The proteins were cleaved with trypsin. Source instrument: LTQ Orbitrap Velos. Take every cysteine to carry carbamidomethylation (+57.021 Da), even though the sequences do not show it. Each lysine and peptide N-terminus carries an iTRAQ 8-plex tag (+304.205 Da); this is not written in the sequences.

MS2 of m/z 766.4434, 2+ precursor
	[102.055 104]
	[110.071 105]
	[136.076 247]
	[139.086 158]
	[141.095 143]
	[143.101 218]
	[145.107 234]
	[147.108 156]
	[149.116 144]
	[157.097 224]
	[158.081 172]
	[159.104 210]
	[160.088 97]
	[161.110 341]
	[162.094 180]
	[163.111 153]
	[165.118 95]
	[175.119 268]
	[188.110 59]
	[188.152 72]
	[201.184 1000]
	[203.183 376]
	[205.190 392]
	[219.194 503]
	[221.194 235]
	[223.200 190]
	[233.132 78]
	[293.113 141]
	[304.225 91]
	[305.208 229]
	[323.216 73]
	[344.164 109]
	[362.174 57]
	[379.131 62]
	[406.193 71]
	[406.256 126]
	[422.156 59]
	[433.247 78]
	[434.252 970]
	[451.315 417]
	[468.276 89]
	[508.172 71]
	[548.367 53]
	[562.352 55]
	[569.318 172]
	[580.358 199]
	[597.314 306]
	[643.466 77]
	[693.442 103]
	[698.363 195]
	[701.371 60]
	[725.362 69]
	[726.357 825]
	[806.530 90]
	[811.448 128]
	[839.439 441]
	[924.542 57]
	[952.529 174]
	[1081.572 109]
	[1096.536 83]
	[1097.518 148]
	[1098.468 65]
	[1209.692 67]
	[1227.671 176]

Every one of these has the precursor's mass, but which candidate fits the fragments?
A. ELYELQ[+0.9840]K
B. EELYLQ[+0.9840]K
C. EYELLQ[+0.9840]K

Choose C, EYELLQ[+0.9840]K.

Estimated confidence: 99%
Assignments: 102.055 imm. E; 136.076 imm. Y; 406.193 int YEL; 406.256 a1+; 434.252 b1+; 451.315 y1+; 569.318 a2+; 580.358 y2+; 597.314 b2+; 693.442 y3+; 698.363 a3+; 726.357 b3+; 806.530 y4+; 811.448 a4+; 839.439 b4+; 952.529 b5+; 1081.572 b6+